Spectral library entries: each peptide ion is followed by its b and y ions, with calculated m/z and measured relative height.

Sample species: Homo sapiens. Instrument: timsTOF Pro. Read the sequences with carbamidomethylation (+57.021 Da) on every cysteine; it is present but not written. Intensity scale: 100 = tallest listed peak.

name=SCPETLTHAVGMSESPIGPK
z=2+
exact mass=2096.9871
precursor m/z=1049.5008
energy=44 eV
              mass relative abundance              label
            301.19                 75                 y3
            598.36                 77                 y6
            688.30                 19                 b6
            727.40                 40                 y7
            789.34                 42                 b7
            814.43                 40                 y8
            926.40                 21                 b8
            945.47                 19                 y9
           1002.49                100                y10
           1101.56                 19                y11
           1284.57                 75                b12
           1309.66                 19                y13
           1410.70                 19                y14

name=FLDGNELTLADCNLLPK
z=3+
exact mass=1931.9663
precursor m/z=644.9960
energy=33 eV
              mass relative abundance              label
            244.17                 84                 y2
            261.16                 76                 b2
            357.25                 28                 y3
            376.19                 46                 b3
            470.33                 14                 y4
            547.25                100                 b5
            584.38                 38                 y5
            676.29                 83                 b6
            744.41                 16                 y6
            779.40                 82              y14^2
            789.38                 14                 b7
            859.43                 49                 y7
            890.43                 83                 b8
            930.47                 82                 y8
           1043.56                 13                 y9
           1144.60                 30                y10
           1349.60                 59                b12
           1463.65                 43                b13

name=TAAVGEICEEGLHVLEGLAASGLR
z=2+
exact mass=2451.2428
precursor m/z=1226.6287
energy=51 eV
              mass relative abundance              label
            343.20                 22                 b4
            345.22                 32                 y3
            432.26                 32                 y4
            503.29                 36                 y5
            529.26                 37                 b6
            574.33                 22                 y6
            642.35                100                 b7
            687.41                 20                 y7
            744.44                 38                 y8
            802.38                 19                 b8
            873.48                 27                 y9
            986.56                 22                y10
           1060.46                 17                b10
           1085.63                 38                y11
           1222.69                  8                y12
           1230.57                 20                b12
           1367.63                 18                b13
           1392.80                 37                y14
           1466.69                 17                b14

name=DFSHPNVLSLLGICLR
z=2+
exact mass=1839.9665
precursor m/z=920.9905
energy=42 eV
              mass relative abundance              label
            350.13                 35                 b3
            448.23                 16                 y3
            487.19                100                 b4
            561.32                 34                 y4
            618.34                 18                 y5
            698.29                 17                 b6
            731.42                 28                 y6
            797.36                 21                 b7
            844.51                 40                 y7
            910.44                 16                 b8
            931.54                 41                 y8
           1044.62                 15                 y9
           1110.56                  7                b10
           1280.66                 15                b12
           1354.79                 27                y12